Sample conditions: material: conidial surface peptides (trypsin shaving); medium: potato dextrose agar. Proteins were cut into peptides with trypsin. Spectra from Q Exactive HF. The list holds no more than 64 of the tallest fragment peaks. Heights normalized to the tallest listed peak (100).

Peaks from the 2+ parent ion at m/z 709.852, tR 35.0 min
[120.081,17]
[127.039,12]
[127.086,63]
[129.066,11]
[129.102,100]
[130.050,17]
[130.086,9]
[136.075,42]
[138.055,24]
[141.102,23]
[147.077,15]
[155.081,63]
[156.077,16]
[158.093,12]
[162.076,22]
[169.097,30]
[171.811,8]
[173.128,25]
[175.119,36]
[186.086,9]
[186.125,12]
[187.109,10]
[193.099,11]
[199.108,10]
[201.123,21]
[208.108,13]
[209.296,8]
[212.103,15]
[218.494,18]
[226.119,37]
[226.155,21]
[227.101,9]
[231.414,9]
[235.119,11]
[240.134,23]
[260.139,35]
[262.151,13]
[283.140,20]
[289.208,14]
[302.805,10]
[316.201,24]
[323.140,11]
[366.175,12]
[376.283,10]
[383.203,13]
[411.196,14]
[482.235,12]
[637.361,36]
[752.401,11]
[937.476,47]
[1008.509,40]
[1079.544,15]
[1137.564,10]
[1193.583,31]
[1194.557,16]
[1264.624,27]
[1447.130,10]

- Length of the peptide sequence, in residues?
  The peptide has 15 residues.

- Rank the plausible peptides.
  GPAGGAAGQDYIVSR
Conf.: 0.99

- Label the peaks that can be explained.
  175.119 [y1 +R], 262.151 [y2 +S], 637.361 [y5 +YIV], 752.401 [y6 +D], 937.476 [y8 +GQ], 1008.509 [y9 +A], 1079.544 [y10 +A], 1193.583 [y12 +GG], 1264.624 [y13 +A], 155.081 [b2 +GP], 226.119 [b3 +A], 283.140 [b4 +G], 411.196 [b6 +GA], 482.235 [b7 +A], 158.093 [y1-17], 208.108 [b3-18], 127.086 [a2], 383.203 [a6], 129.066 [int(AG)], 141.102 [int(PA-28)], 169.097 [int(PA)], 186.086 [int(GQ)], 187.109 [int(VS)], 136.075 [immonium Y]